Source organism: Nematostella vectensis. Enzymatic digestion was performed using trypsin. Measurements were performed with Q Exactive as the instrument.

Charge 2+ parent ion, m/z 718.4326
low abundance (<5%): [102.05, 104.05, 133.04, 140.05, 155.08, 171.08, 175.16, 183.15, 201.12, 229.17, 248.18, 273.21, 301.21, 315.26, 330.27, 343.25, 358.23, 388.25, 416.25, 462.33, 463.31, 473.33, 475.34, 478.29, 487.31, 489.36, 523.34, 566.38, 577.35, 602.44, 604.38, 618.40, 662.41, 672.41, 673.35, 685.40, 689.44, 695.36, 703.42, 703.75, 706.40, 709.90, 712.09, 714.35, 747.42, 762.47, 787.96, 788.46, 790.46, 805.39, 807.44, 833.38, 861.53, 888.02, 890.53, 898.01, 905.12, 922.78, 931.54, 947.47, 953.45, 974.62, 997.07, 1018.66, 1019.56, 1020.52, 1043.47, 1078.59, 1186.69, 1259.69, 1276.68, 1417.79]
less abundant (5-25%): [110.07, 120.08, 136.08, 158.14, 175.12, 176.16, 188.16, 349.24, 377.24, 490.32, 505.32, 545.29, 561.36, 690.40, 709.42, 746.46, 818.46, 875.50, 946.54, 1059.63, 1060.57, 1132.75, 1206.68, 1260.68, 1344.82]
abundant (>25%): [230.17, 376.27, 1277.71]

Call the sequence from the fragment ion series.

The 2+ precursor ion, m/z 718.4326, has neutral mass 1434.851 Da.

y ladder as read from the C-terminus, with water plus a proton (19.018) as the base:
y1 376.27: +357.25 = K(+229.16)
y2 505.32: +129.05 = E
y3 618.40: +113.08 = L/I
y4 689.44: +71.04 = A
y5 746.46: +57.02 = G
y6 875.50: +129.04 = E
y7 946.54: +71.04 = A
y8 1059.63: +113.09 = L/I
Whole peptide (MH+) minus the last y ion: 376.23 = F with the terminal +229.16

b ions: N-terminus first, starting mass one proton (1.007):
b1 377.24: +376.23 = F with the terminal +229.16
b2 490.32: +113.08 = L/I
b3 561.36: +71.04 = A
b4 690.40: +129.04 = E
b5 747.42: +57.02 = G
b6 818.46: +71.04 = A
b7 931.54: +113.08 = L/I
From the final b ion to the full peptide (MH+, water subtracted): 486.31 = a mass that would fit E + K(+229.16)

Peptide match [+229.1629]-FLAEGALEK[+229.1629]; calc. mass 1434.849 Da. The masses do not tell L from I, so that choice is not read from the ladders.

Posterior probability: 0.99
Ion assignments: 102.05 immonium E, 120.08 immonium F, 230.17 cleaved tag, 349.24 a1, 376.27 y1, 377.24 b1, 462.33 a2, 487.31 y2-H2O, 490.32 b2, 505.32 y2, 561.36 b3, 618.40 y3, 662.41 a4, 672.41 y4-NH3, 689.44 y4, 690.40 b4, 709.42 precursor-H2O++, 746.46 y5, 747.42 b5, 790.46 a6, 818.46 b6, 875.50 y6, 931.54 b7, 946.54 y7, 1059.63 y8